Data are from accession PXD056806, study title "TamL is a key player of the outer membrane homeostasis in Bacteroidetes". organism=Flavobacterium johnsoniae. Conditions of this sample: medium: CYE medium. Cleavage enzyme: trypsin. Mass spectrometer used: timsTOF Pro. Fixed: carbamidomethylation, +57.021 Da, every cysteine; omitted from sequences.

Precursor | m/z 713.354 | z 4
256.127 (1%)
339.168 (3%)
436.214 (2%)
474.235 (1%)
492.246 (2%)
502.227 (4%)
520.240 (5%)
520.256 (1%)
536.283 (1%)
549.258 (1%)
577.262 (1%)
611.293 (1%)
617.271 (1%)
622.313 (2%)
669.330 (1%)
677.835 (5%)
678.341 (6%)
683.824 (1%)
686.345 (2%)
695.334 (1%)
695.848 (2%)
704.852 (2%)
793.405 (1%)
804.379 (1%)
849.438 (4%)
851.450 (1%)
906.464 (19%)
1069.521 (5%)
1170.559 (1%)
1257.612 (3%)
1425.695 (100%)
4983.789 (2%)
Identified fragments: b13 (1425.695); y11-NH3++ (704.852); y19++ (1170.559)
Likeliest peptide: KGNNPDENVVVVCNFTQVVRENYR (60%)
Observed mass: 2849.387 Da
Probable second peptide in the scan: APSTYGGGLSVSSSR (2+, m/z 713.35): b3 (256.127); y4 (436.214); b5 (520.240); b6 (577.262); y6 (622.313); y9 (849.438); y10 (906.464); y11 (1069.521); y13 (1257.612)